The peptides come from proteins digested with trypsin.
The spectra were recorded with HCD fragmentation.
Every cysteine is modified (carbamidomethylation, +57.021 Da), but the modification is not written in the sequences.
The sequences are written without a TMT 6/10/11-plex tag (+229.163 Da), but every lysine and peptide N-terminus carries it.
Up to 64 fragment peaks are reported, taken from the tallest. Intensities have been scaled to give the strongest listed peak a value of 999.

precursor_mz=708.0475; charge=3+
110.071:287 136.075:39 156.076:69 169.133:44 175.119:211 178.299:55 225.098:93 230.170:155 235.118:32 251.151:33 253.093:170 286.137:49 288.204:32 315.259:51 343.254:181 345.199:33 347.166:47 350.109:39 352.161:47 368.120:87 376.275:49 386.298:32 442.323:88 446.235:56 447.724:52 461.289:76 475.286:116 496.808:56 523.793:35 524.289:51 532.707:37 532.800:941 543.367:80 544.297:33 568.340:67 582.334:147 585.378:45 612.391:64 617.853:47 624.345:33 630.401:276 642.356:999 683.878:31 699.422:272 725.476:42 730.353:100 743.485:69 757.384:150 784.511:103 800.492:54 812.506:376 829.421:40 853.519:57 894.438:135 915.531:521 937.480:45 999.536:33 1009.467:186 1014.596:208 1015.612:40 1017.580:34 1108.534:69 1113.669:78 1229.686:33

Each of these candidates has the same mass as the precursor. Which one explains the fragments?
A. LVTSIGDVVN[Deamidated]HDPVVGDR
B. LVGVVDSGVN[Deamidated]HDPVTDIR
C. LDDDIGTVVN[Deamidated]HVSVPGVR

Pick A, LVTSIGDVVN[Deamidated]HDPVVGDR. Per candidate, the matched b and y ions number 17 for A, 5 for B and 4 for C.

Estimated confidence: 0.99
Labelled peaks:
ion	m/z
imm H	110.071
y1	175.119
internal N[Deamidated]H-CO	225.098
tag ion	230.170
internal N[Deamidated]H	253.093
internal IGD	286.137
a1	315.259
b1	343.254
y3	347.166
internal VN[Deamidated]H	352.161
internal N[Deamidated]HD	368.120
b2	442.323
y4	446.235
y8 2+	447.724
b3	543.367
b4-H2O	612.391
y6-H2O	624.345
b4	630.401
y6	642.356
b5-H2O	725.476
b5	743.485
y7	757.384
y8	894.438
b7	915.531
y9	1009.467
b8	1014.596
y10	1108.534
b9	1113.669